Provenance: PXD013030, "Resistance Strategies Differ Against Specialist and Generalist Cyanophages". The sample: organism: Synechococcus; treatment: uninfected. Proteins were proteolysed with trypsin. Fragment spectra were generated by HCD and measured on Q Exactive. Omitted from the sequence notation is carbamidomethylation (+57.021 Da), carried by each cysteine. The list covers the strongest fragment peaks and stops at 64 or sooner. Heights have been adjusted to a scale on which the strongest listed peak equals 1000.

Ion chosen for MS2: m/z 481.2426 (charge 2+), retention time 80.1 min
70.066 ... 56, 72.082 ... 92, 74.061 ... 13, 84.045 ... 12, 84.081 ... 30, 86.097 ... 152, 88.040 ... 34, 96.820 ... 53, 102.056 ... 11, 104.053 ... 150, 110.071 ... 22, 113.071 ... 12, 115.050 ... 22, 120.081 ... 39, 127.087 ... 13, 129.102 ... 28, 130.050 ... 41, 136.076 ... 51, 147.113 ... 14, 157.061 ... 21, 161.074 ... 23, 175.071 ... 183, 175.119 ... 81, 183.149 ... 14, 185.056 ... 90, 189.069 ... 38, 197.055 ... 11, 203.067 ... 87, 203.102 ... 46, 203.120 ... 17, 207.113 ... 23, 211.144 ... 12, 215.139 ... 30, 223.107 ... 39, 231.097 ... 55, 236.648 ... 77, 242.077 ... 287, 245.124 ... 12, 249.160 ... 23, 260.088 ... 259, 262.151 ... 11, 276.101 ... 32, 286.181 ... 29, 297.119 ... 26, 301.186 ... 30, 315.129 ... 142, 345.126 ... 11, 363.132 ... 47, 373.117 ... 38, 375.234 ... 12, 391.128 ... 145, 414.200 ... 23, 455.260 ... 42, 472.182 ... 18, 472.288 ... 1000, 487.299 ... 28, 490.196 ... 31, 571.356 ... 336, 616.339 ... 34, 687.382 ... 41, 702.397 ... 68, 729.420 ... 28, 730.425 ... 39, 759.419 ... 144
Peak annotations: 70.066: imm. P | 72.082: imm. V | 86.097: imm. L/I | 88.040: a1 | 104.053: imm. M | 161.074: internal GM-CO | 175.071: a2 | 175.119: y1 | 183.149: internal PI-CO | 185.056: b2-H2O | 189.069: internal GM | 203.067: b2 | 211.144: internal PI | 236.648: y4 2+ | 242.077: b3-H2O | 245.124: y2-NH3 | 260.088: b3 | 262.151: y2 | 276.101: internal SGM | 286.181: y5 2+ | 363.132: a4 | 373.117: b4-H2O | 375.234: y3 | 391.128: b4 | 455.260: y4-NH3 | 472.182: b5-H2O | 472.288: y4 | 490.196: b5 | 571.356: y5 | 702.397: y6 | 759.419: y7
Ranked matches:
1) DSGMVPISR | confident, 99%
Modified residues: none | Theoretical neutral mass: 960.4699 Da | Mass error: +0.8 ppm | Cleavages seen: 7 of 8 | Measured neutral mass: 960.471 Da